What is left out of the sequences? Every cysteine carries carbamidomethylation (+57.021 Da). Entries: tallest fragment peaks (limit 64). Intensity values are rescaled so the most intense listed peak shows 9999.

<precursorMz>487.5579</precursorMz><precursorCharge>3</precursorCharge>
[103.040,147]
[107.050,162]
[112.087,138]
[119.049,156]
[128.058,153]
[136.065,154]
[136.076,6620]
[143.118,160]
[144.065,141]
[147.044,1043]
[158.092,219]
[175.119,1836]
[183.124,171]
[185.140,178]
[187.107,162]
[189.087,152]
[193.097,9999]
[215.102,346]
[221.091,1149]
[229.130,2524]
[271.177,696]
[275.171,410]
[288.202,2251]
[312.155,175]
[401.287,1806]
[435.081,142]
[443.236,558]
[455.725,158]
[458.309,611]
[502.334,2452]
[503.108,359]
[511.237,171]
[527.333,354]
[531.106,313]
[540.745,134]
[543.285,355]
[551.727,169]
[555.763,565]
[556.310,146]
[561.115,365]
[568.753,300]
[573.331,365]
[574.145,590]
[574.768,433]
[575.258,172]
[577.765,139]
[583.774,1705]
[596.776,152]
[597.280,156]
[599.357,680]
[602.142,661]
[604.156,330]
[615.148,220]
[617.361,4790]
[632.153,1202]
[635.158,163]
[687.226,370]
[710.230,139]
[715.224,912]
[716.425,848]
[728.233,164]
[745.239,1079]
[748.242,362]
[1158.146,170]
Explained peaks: 112.087 imm R-NH3, 136.076 imm Y, 158.092 y1-NH3, 175.119 y1, 187.107 internal-VD-CO, 193.097 a2, 215.102 internal-VD, 221.091 b2, 271.177 y2-NH3, 288.202 y2, 401.287 y3, 502.334 y4, 561.115 b5, 599.357 y5-H2O, 604.156 a6, 617.361 y5, 632.153 b6, 716.425 y6, 745.239 b7
Interpretation: GYSAEAIVDTILR with an iron(III) ion in place of three protons (+52.911 Da); the site is not settled [probable, 90%]
Measured neutral mass: 1459.652 Da

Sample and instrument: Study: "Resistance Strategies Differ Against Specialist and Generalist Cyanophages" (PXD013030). Experimental condition: organism: Synechococcus; treatment: cyanophage infection. The peptides result from digestion with trypsin. Acquisition: HCD on Q Exactive.